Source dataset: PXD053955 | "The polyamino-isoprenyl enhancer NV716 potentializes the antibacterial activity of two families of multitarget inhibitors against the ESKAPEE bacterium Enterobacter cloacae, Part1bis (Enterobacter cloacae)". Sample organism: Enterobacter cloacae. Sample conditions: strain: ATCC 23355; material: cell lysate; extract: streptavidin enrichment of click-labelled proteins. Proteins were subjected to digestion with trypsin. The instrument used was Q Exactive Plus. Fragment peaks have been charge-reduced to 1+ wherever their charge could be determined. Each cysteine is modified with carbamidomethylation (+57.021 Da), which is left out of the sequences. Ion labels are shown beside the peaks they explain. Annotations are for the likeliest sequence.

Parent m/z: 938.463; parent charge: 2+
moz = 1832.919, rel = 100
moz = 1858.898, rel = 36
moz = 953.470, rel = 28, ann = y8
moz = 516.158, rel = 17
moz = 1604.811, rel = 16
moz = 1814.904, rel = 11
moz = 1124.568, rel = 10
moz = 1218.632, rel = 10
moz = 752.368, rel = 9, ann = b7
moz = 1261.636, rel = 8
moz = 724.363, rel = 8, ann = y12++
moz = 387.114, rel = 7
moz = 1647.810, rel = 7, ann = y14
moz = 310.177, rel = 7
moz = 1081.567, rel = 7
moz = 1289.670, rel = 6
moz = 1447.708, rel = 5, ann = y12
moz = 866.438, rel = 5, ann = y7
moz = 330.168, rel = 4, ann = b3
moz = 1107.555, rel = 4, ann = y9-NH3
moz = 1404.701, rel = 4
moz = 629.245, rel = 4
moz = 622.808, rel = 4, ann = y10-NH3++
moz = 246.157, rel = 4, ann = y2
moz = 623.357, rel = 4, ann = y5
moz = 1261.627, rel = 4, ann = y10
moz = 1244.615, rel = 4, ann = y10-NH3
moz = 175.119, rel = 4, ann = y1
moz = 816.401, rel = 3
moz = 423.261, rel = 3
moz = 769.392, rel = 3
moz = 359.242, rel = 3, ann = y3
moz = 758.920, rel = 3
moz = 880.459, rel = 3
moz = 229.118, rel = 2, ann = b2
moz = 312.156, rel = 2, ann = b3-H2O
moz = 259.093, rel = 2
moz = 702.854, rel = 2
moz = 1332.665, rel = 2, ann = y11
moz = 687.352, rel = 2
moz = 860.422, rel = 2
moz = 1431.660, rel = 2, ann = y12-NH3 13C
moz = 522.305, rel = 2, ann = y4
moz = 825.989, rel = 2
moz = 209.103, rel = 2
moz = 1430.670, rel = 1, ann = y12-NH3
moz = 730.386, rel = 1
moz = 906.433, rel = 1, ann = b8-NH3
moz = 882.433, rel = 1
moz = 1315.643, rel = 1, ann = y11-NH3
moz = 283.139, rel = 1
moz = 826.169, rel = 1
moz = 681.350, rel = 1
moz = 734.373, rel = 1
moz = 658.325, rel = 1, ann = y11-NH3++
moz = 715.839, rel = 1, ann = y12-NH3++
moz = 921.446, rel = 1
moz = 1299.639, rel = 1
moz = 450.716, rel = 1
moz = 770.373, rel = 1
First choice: IDTVDAHK[Carbamyl]SNETYLAR (highly likely, 85%); something unlisted (less likely, 15%)
Modified residues: carbamylation on K8; Molecular formula: C79H126N24O29; Calculated mass: 1874.9123 Da; Explained intensity: 29%; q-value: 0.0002; Order not shown by the fragments: I1-D2, N10-E11